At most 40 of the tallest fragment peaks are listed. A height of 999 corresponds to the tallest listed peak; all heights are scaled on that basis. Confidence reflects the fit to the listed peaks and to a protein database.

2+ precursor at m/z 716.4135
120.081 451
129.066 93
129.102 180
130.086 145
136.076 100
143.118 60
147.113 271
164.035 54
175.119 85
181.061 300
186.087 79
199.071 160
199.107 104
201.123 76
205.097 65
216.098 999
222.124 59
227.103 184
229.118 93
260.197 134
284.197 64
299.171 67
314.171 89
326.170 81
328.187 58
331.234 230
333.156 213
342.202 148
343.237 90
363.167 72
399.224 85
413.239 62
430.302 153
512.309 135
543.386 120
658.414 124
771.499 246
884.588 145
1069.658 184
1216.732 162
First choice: SQFGQILDIVALK (high, 99%)
Molecular formula: C66H110N16O19; Theoretical neutral mass: 1430.8133 Da; Error: -0.6 ppm; Intensity explained: 76%; Cleavages seen: 10 of 12; Specificity: one end was not made by the enzyme
Matched peaks:
120.081 451 imm(F)
129.066 93 ?
129.102 180 y1-H2O
130.086 145 y1-NH3
136.076 100 ?
143.118 60 ?
147.113 271 y1
164.035 54 ?
175.119 85 ?
181.061 300 ?
186.087 79 int. GQ
199.071 160 b2-NH3
199.107 104 ?
201.123 76 int. LD-CO
205.097 65 int. FG
216.098 999 b2
222.124 59 ?
227.103 184 ?
229.118 93 int. LD
260.197 134 y2
284.197 64 int. IVA
299.171 67 int. GQI
314.171 89 ?
326.170 81 ?
328.187 58 int. DIV
331.234 230 y3
333.156 213 int. QFG
342.202 148 int. ILD
343.237 90 ?
363.167 72 b3
399.224 85 int. DIVA
413.239 62 ?
430.302 153 y4
512.309 135 ?
543.386 120 y5
658.414 124 y6
771.499 246 y7
884.588 145 y8
1069.658 184 y10
1216.732 162 y11

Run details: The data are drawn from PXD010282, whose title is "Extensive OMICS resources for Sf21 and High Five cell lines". Species listed for the study: Spodoptera frugiperda and Trichoplusia ni. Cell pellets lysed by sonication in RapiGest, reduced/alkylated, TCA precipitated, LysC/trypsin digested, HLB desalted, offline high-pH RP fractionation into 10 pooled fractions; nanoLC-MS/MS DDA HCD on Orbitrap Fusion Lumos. Recorded for this sample: strain: Sf21; material: cells; extract: tryptic peptides, high pH reversed-phase prefractionated; method: MaxQuant Andromeda peak list, HCD FTMS. Peptides were generated by digestion with trypsin. Fragments with a clear isotope pattern were recalculated as singly charged ions.